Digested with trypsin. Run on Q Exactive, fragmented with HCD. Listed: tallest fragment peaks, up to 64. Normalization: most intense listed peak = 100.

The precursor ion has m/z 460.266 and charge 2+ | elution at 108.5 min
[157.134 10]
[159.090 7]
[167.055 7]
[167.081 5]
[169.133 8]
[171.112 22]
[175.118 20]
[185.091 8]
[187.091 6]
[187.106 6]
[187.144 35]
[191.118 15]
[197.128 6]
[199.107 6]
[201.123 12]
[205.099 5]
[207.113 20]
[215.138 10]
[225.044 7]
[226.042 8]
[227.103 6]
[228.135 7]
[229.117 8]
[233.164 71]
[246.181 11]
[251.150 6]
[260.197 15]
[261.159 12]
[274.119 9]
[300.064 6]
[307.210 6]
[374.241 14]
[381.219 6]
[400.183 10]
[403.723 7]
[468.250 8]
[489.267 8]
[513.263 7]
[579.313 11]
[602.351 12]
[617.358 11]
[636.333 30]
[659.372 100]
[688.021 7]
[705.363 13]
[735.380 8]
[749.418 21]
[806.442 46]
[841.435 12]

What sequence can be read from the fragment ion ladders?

The precursor m/z of 460.266 at charge 2+ translates to a neutral mass of 918.517 Da.

y series, C-terminal residue first, counted from water plus a proton (19.018):
y2 260.197: +241.179 = a gap consistent with K + L/I
y3 374.241: +114.044 = N
y4 489.267: +115.026 = D
y5 602.351: +113.084 = L/I
y6 659.372: +57.021 = G
y7 806.442: +147.070 = F
Between the last y ion and the whole peptide (MH+): 113.08 = L/I

The steps fix LFGLDN[gap 241.179], where a mass stands for residues that they leave open. L = Leu or Ile.

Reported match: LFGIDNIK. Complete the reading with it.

IK accounts for the 241.179 gap (calc. 241.179).
Peptide mass: 918.517 Da (calculated).

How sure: 0.99
What each peak is: 659.37 -> y(6), 233.16 -> a(2), 806.44 -> y(7), 171.11 -> internal GI, 260.20 -> y(2), 374.24 -> y(3), 201.12 -> internal ID-CO, 261.16 -> b(2), 602.35 -> y(5), 400.18 -> internal GIDN, 229.12 -> internal ID, 489.27 -> y(4), 228.14 -> internal NI, 403.72 -> y(7) 2+, 205.10 -> internal FG